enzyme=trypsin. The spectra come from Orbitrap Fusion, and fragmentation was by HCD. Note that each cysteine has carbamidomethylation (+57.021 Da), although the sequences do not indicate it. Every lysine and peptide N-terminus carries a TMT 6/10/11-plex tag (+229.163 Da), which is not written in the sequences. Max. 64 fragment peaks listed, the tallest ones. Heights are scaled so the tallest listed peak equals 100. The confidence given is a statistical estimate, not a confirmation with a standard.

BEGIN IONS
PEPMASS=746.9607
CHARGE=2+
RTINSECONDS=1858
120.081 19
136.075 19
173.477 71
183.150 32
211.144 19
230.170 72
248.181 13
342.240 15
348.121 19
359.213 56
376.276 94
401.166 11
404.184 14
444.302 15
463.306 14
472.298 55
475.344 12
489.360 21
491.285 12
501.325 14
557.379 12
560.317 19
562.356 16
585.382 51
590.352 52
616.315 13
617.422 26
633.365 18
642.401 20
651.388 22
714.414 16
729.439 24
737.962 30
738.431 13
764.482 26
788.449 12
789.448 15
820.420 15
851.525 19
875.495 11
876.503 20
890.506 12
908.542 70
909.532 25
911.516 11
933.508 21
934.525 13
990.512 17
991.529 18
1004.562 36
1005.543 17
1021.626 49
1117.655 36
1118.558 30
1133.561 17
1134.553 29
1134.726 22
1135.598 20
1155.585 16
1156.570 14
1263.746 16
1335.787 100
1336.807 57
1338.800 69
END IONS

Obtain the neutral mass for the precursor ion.
Multiplying (m/z − 1.00728) by 2 gives a neutral mass of 1491.907 Da.

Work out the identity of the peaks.
y1 376.28 | y2 489.36 | y4 617.42 | y5 764.48 | y6 851.53 | y7 908.54 | y8 1021.63 | b1 359.21 | b2 472.30 | b3 585.38 | b4 642.40 | b5 729.44 | b6 876.50 | b8 1004.56 | b9 1117.66 | a2 444.30 | a3 557.38 | prec-18^2+ 737.96 | Imm-F 120.08 | tag ion 230.17

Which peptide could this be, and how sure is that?
1. ELLGSFGAIK, 99%

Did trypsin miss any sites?
Count: 0.

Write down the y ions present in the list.
y1, y2, y4, y5, y6, y7 and y8.